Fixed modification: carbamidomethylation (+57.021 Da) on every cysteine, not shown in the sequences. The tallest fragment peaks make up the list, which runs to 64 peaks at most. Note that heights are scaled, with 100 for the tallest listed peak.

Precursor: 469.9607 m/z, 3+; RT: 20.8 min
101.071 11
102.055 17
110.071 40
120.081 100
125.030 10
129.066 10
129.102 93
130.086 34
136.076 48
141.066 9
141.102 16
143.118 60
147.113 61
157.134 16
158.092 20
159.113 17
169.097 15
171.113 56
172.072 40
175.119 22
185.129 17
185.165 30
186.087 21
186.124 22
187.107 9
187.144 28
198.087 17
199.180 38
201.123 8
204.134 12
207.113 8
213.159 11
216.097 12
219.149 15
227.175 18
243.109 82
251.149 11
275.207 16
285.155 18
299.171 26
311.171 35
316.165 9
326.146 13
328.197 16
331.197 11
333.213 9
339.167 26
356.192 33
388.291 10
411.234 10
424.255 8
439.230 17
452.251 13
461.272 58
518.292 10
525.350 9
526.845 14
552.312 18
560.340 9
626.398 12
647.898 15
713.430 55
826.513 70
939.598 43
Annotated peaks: 147.113 is y1 +K, 275.207 is y2 +K, 388.291 is y3 +L, 525.350 is y4 +H, 626.398 is y5 +T, 713.430 is y6 +S, 826.513 is y7 +L, 939.598 is y8 +I, 526.845 is y9²⁺ +L, 647.898 is y12²⁺ +GNA, 171.113 is b2 +LG, 285.155 is b3 +N, 356.192 is b4 +A, 129.102 is y1-H2O, 130.086 is y1-NH3, 339.167 is b4-NH3, 452.251 is b5-NH3, 143.118 is a2, 328.197 is a4, 243.109 is internal GNA, 299.171 is internal NAL, 326.146 is internal STH, 439.230 is internal LSTH, 110.071 is imm H
Best hit: LGNALILSTHLKK
Confidence: 99%
Share of listed intensity explained: 51%
Bonds covered: 12 of 12
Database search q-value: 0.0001

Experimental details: Sampled organism(s): Roseburia intestinalis L1-82. Conditions of this sample: strain: L1-82; genome: PRJNA30005; medium: YCFA with 0.5% glucose; time: mid-exponential phase. Digestion was done with trypsin. The instrument was Q Exactive, and the fragmentation method was HCD.